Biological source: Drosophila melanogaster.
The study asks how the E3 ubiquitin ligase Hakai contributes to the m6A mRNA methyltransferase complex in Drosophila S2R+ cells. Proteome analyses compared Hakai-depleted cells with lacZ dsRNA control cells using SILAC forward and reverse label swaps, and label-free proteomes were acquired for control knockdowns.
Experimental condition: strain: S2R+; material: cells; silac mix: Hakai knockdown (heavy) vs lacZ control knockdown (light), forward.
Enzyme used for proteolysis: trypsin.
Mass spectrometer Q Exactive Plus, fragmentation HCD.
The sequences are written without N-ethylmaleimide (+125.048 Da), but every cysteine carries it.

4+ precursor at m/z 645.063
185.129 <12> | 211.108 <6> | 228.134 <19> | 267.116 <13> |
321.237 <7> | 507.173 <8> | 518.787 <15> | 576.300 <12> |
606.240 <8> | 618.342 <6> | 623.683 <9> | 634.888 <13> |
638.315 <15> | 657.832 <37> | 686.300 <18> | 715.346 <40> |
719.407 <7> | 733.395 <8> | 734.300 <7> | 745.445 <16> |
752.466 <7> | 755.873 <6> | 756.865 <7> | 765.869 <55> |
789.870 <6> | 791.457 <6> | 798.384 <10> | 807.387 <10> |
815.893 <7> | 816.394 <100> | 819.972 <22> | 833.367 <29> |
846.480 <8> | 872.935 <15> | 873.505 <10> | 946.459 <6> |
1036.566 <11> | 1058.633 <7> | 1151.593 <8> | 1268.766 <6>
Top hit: VQVDDEFITTDYDYQTSHVK[+8.0142]R[+10.0083]
Match confidence: 0.99
Modified residues: a heavy SILAC label on K20 and a heavy SILAC label on R21; Cleavages seen: 13 of 20; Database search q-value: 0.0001
Marked peaks:
y1 185.129
b2-NH3 211.108
b2 228.134
y2 321.237
int. DDEF 507.173
y8++ 518.787
y9++ 576.300
y10++ 657.832
b6 686.300
y11++ 715.346
y6 745.445
y12-H2O++ 756.865
y12++ 765.869
y13-H2O++ 807.387
y13++ 816.394
b7 833.367
y14++ 872.935
y7 873.505
b8 946.459
y8 1036.566
y9 1151.593